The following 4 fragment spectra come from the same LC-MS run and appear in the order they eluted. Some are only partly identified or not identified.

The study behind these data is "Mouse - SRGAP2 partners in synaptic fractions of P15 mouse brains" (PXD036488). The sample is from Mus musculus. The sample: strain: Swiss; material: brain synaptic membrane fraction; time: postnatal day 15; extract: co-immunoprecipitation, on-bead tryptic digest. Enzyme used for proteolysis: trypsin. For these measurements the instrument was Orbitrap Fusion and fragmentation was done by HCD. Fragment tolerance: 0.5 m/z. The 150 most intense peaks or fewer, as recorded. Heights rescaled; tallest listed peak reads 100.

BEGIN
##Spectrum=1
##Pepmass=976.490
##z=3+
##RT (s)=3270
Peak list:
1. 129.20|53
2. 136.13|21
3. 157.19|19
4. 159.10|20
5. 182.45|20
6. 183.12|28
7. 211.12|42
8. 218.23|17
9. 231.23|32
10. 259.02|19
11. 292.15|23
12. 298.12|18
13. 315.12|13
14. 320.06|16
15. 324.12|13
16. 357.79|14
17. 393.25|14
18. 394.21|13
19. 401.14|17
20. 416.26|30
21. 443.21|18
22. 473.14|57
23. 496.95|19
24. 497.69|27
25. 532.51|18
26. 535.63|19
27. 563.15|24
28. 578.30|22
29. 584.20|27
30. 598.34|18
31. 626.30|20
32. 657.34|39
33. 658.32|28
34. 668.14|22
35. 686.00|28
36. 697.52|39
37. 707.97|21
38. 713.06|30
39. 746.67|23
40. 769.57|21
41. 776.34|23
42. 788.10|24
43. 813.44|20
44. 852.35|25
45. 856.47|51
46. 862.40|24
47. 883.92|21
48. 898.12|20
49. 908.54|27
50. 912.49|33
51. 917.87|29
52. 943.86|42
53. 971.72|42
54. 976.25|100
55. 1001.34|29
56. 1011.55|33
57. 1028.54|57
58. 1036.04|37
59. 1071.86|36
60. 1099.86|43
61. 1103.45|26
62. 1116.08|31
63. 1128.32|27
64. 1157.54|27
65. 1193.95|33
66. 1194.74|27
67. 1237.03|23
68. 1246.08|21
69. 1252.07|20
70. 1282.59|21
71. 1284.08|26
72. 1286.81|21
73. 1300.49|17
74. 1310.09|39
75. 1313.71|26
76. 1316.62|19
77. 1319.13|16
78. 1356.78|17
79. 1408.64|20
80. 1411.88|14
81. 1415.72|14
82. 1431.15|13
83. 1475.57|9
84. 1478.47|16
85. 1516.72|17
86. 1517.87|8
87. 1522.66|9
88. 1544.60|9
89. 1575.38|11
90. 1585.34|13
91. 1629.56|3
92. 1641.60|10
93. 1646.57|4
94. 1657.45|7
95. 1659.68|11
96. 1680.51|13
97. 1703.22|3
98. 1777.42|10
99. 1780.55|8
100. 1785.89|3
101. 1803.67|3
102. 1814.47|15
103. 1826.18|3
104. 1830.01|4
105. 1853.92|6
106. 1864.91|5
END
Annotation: 218.23 (y2 +AK); 473.14 (y5 +GPT); 657.34 (y7 +AL); 393.25 (y8^2+ +Q); 856.47 (y9 +A); 1028.54 (y11 +GN(deam)); 1157.54 (y12 +E); 1415.72 (y14 +EE); 1516.72 (y15 +T); 1803.67 (y18 +ASE); 1116.08 (y22^2+); 1356.78 (y27^2+); 626.30 (b6); 912.49 (b9 +ANT); 1011.55 (b10 +V); 1411.88 (b14); 1785.89 (y18-H2O); 416.26 (y4 or b4); 598.34 (b12^2+ or a6); 697.52 (b7 or b14-H2O^2+); 1517.87 (y15 13C)
Proposed peptide: KSAEPLANTVLASETEEEGN(deam)AQALGPTAK
Chance of being right: 0.90
Protein match: Treacle protein (Tcof1, O08784)
Species: Mus musculus

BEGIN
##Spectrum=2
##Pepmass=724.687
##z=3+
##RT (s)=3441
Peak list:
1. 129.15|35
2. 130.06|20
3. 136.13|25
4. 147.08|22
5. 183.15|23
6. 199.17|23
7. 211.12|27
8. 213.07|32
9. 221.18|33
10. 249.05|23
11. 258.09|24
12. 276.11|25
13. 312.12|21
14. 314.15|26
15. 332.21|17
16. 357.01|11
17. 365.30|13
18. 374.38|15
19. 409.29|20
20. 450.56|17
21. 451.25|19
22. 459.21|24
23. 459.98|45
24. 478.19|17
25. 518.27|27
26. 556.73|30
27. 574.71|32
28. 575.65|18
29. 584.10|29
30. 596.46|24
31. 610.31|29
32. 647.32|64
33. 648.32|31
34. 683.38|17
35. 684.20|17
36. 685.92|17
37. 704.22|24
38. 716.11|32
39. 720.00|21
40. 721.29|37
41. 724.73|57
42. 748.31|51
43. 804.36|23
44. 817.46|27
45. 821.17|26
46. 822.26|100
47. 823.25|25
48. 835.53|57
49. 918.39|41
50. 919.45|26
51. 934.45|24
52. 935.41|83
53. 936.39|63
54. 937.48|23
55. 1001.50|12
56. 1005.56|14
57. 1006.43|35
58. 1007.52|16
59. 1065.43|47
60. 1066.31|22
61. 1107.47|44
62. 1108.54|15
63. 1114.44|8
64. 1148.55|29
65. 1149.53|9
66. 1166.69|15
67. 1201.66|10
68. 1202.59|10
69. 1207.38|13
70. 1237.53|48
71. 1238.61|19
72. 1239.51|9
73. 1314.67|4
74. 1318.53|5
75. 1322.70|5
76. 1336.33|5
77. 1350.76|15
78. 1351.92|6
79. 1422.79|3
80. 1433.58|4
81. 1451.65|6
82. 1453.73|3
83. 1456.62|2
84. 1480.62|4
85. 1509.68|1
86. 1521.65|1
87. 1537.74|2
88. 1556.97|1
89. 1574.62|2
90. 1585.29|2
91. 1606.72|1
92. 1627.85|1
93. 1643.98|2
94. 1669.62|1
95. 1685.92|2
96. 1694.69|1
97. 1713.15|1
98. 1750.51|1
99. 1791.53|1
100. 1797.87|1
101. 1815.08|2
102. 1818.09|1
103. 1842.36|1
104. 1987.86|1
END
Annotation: 147.08 (y1 +K); 276.11 (y2 +E); 478.19 (y3 +W(ox)); 721.29 (y5 +NE); 822.26 (y6 +T); 935.41 (y7 +L); 1006.43 (y8 +A); 1107.47 (y9 +T); 258.09 (b2 +RT); 518.27 (b4 +FL); 647.32 (b5 +E); 748.31 (b6 +T); 835.53 (b7 +S); 1065.43 (b9 +TE); 584.10 (b10^2+ +T); 1237.53 (b11 +A); 1350.76 (b12 +L); 1451.65 (b13 +T); 1694.69 (b15 +NE); 804.36 (y6-H2O); 817.46 (b7-H2O); 1148.55 (b10-H2O); 574.71 (b10-H2O^2+); 1433.58 (b13-H2O); 1322.70 (a12); 129.15 (a1 or y1-H2O); 704.22 (y5-NH3 or y12-NH3^2+); 918.39 (b8-H2O or y7-NH3); 648.32 (b5 13C); 823.25 (y6 13C); 1007.52 (y8 13C); 1066.31 (b9 13C); 1108.54 (y9 13C); 1149.53 (b10-H2O 13C); 1238.61 (b11 13C); 1351.92 (b12 13C)
Proposed peptide: RTFLETSTETALTNEW(ox)EK
Chance of being right: 0.90
Protein match: Band 4.1-like protein 3 (Epb41l3, Q9WV92)
Species: Mus musculus

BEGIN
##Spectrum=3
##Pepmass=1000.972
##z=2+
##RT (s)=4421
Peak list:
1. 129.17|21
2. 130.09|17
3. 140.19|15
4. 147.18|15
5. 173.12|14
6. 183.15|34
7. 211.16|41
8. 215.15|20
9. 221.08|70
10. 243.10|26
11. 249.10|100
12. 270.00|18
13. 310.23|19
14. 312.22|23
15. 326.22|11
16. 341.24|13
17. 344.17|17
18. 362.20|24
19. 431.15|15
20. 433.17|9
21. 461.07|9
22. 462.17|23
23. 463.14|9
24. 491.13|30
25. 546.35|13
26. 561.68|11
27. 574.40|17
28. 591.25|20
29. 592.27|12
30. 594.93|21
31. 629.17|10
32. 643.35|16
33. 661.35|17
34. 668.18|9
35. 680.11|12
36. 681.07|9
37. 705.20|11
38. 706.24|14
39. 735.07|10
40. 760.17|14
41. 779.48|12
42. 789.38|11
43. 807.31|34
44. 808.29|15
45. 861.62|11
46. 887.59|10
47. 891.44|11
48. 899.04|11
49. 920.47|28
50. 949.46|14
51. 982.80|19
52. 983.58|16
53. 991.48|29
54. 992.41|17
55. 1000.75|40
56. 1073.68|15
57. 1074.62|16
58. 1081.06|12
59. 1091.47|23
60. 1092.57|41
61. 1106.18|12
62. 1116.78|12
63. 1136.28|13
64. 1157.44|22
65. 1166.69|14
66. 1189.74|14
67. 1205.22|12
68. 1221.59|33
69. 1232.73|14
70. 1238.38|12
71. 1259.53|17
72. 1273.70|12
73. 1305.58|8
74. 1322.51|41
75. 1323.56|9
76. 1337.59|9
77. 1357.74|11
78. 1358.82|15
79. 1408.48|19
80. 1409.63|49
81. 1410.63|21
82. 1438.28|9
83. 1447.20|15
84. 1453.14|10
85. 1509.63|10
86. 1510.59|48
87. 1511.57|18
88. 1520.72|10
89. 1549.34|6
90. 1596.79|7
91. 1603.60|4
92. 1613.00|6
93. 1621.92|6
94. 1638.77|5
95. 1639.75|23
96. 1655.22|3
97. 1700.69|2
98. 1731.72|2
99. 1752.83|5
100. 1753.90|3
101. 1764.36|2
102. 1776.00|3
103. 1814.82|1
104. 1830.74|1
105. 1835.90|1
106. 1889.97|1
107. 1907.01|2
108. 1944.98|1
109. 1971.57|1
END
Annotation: 147.18 (y1 +K); 462.17 (y3 +WE); 591.25 (y4 +E); 706.24 (y5 +N(deam)); 807.31 (y6 +T); 920.47 (y7 +L); 991.48 (y8 +A); 1092.57 (y9 +T); 1221.59 (y10 +E); 1322.51 (y11 +T); 1409.63 (y12 +S); 1510.59 (y13 +T); 1639.75 (y14 +E); 1752.83 (y15 +L); 249.10 (b2 +TF); 362.20 (b3 +L); 491.13 (b4 +E); 592.27 (b5 +T); 129.17 (y1-H2O); 789.38 (y6-H2O); 1305.58 (y11-NH3); 344.17 (b3-H2O); 661.35 (b6-H2O); 891.44 (b8-H2O); 221.08 (a2); 463.14 (y3 13C); 808.29 (y6 13C); 1323.56 (y11 13C); 1511.57 (y13 13C); 1753.90 (y15 13C)
Proposed peptide: TFLETSTETALTN(deam)EWEK
Chance of being right: 0.99
Protein match: Band 4.1-like protein 3 (Epb41l3, Q9WV92)
Species: Mus musculus

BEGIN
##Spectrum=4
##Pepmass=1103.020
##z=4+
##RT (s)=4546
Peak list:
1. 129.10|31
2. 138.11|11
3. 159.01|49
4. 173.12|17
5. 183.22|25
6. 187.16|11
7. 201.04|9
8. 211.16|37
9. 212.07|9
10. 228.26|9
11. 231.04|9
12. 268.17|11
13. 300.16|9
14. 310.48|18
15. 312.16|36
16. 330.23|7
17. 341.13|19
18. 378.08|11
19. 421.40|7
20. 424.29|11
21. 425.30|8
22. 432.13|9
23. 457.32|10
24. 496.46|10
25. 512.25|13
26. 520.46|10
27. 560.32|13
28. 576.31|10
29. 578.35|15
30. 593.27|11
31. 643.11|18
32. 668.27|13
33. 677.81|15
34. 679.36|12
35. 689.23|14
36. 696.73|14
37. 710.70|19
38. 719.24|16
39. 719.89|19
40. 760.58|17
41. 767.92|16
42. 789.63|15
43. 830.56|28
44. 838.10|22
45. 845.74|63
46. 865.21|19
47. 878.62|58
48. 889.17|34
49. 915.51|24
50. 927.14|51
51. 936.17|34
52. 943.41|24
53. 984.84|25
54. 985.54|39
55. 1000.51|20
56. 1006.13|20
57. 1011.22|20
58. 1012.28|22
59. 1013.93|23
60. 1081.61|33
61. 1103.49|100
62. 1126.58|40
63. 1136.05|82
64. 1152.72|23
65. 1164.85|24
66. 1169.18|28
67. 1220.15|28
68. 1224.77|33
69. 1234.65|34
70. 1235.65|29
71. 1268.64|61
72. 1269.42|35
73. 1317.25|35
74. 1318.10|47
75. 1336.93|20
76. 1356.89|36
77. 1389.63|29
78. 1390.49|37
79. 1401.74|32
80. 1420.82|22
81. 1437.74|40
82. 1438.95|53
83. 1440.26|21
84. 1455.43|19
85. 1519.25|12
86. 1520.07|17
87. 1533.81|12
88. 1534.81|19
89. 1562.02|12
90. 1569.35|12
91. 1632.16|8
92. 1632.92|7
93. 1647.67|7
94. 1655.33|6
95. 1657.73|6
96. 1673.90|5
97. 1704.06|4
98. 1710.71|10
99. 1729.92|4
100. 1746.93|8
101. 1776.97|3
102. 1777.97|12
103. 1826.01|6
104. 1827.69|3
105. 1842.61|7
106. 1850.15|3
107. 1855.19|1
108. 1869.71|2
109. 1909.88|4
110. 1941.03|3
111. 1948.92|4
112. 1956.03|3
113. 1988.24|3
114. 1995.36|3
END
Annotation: 201.04 (y3^2+ +EPR); 330.23 (y5^2+ +EE); 943.41 (y7 +FH); 1011.22 (y16^2+); 1220.15 (y20^2+); 1268.64 (y21^2+ +P); 1317.25 (y22^2+ +P); 878.62 (y22^3+); 1438.95 (y24^2+ +NE); 228.26 (b2 +KV); 424.29 (b4 +PV); 1234.65 (b12); 1420.82 (b13 +W); 1533.81 (b14 +I); 1776.97 (b16 +NE); 889.17 (b16^2+); 512.25 (y4-H2O); 1389.63 (y24-H3PO4^2+); 211.16 (b2-NH3); 1956.03 (b35-H3PO4^2+); 679.36 (a7); 159.01 (immonium W); 1235.65 (b12 13C)
Proposed peptide: KVPVPEGLDLDAWINEPPSDSES(ph)EDEKPKAIFHEEEPR
Chance of being right: 0.35
Close rivals: KVPVPEGLDLDAWINEPPSDS(ph)ESEDEKPKAIFHEEEPR (0.15); KVPVPEGLDLDAWINEPPS(ph)DSESEDEKPKAIFHEEEPR (0.10)